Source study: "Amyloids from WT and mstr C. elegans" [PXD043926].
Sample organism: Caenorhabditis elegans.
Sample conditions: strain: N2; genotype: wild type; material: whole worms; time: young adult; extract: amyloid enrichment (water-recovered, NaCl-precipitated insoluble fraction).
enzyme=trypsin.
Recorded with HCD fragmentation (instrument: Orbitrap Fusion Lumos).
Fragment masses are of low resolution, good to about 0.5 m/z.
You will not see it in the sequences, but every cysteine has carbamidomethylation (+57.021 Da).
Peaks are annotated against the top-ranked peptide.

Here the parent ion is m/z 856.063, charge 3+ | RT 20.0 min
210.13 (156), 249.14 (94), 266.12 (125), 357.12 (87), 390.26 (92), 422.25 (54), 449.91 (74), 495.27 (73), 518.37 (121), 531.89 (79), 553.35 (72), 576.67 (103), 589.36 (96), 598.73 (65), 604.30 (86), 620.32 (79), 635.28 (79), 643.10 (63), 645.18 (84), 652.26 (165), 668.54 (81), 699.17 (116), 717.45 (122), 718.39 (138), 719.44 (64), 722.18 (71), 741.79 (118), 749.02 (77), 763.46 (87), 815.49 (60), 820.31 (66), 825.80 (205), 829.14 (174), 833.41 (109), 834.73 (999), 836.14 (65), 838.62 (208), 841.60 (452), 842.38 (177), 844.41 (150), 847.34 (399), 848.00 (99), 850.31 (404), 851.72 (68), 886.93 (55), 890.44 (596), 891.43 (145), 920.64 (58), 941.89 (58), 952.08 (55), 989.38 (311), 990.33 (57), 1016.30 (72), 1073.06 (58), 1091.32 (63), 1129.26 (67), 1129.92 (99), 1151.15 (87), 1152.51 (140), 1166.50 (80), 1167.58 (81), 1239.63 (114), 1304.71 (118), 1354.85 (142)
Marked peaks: nothing assigned
Proposed sequence: not identified
Precursor neutral mass: 2565.167 Da